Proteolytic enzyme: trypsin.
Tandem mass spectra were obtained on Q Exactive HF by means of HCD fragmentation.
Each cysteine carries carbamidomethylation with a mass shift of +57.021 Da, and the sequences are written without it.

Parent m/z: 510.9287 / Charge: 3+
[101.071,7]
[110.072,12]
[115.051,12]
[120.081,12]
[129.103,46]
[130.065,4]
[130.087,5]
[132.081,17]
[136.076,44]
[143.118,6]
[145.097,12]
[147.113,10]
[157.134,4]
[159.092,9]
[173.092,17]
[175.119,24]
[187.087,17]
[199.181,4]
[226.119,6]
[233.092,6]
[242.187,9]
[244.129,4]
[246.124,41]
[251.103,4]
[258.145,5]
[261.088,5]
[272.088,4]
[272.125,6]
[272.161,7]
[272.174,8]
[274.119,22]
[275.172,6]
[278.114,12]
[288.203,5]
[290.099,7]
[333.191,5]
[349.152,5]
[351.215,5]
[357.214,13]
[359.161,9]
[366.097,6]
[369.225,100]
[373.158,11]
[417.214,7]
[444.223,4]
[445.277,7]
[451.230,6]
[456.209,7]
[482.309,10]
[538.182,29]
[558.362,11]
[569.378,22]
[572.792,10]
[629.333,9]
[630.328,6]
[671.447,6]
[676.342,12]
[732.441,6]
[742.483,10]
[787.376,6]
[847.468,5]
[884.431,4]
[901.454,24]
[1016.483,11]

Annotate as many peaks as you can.
147.113 = y1 | 333.191 = y2 | 676.342 = y5 | 901.454 = y7 | 451.230 = y7++ | 1016.483 = y8 | 572.792 = y9++ | 629.333 = y10++ | 274.119 = b2 | 630.328 = b5 | 129.103 = y1-H2O | 130.087 = y1-NH3 | 444.223 = y3-NH3 | 787.376 = y6-NH3 | 884.431 = y7-NH3 | 246.124 = a2 | 357.214 = IKD internal | 101.071 = imm(Q) | 159.092 = imm(W)

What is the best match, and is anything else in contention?
* SWIKDPQTNQWK | almost certain
Apparently also in the isolation window: YNALLAVQK [z=2] - 275.172 = y2 | 278.114 = b2 | 349.152 = b3 | 445.277 = y4 | 558.362 = y5 | 671.447 = y6 | 742.483 = y7